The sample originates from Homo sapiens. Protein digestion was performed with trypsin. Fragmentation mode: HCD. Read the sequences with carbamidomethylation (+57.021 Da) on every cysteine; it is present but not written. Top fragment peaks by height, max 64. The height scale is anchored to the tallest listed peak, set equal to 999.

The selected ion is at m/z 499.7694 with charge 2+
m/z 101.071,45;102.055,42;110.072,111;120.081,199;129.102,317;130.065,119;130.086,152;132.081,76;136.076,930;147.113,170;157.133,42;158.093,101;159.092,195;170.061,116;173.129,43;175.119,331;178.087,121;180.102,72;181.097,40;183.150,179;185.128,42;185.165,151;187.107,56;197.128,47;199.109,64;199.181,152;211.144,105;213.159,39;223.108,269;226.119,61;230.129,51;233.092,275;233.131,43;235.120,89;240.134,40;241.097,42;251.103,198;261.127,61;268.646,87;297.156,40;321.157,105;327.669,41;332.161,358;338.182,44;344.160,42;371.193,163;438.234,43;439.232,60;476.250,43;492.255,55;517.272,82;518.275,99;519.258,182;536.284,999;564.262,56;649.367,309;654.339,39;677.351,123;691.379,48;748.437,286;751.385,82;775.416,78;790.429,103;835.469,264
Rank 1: YSVIPTYR (confidence 99%)
Molecular formula: C47H71N11O13 | Error: +1.0 ppm | Bonds covered: 7 of 7 | From protein: Dynein axonemal heavy chain 6 (DNAH6, Q9C0G6) | Species: Homo sapiens
Annotation: y4 at 536.28, Y immonium at 136.08, b3-18 at 332.16, y1 at 175.12, y5 at 649.37, y6 at 748.44, b2-18 at 233.09, a2 at 223.11, y7 at 835.47, b2 at 251.10, y4-17 at 519.26, IP-28 internal at 183.15, VI-28 internal at 185.17, IP internal at 211.14, y2-17 at 321.16, y1-17 at 158.09, y4-18 at 518.28, y4^2 at 268.65, PT internal at 199.11, y3 at 439.23, SV internal at 187.11, y2 at 338.18, PT-18 internal at 181.10, VI internal at 213.16